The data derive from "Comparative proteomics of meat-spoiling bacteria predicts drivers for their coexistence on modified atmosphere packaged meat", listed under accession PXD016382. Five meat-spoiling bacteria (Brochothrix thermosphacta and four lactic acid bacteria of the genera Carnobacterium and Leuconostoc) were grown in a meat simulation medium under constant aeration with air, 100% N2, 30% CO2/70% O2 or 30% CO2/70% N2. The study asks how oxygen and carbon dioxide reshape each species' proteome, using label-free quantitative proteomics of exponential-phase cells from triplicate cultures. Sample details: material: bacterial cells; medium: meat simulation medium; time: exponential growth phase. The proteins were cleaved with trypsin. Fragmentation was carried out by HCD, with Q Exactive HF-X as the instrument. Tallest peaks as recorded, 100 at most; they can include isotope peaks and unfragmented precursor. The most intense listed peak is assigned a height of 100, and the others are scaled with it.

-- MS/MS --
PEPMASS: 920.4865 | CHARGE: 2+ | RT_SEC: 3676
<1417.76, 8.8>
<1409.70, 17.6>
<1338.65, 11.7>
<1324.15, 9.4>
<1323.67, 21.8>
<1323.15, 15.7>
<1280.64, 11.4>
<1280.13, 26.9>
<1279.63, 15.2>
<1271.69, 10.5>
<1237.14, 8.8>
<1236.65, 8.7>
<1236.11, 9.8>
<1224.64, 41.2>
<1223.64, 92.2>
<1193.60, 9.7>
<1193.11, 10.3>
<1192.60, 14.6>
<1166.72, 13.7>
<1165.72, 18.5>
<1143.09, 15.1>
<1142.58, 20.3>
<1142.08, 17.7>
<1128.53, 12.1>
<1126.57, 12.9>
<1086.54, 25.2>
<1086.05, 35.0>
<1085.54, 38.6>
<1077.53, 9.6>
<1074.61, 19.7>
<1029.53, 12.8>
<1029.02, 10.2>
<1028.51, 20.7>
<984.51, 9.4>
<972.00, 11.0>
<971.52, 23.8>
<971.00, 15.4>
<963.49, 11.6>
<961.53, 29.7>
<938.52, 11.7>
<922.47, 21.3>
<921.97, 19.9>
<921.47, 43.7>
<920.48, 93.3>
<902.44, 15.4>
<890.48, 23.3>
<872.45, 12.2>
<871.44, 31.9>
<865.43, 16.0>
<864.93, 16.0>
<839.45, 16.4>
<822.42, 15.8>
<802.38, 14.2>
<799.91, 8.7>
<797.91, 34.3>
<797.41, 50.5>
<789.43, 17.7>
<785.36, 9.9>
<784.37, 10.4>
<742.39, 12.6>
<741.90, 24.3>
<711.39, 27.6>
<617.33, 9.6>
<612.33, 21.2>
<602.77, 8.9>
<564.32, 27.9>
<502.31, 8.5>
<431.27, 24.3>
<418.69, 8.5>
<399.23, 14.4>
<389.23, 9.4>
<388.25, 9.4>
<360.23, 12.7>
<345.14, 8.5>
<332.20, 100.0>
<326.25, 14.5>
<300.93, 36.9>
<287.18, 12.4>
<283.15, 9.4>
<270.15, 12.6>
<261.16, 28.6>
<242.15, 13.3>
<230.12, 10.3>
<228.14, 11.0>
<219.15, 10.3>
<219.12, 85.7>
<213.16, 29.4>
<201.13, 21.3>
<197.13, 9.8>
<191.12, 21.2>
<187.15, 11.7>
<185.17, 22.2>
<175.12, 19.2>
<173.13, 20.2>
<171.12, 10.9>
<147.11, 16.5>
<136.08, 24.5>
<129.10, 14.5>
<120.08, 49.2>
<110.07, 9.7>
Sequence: unidentified
Neutral mass: 1838.958 Da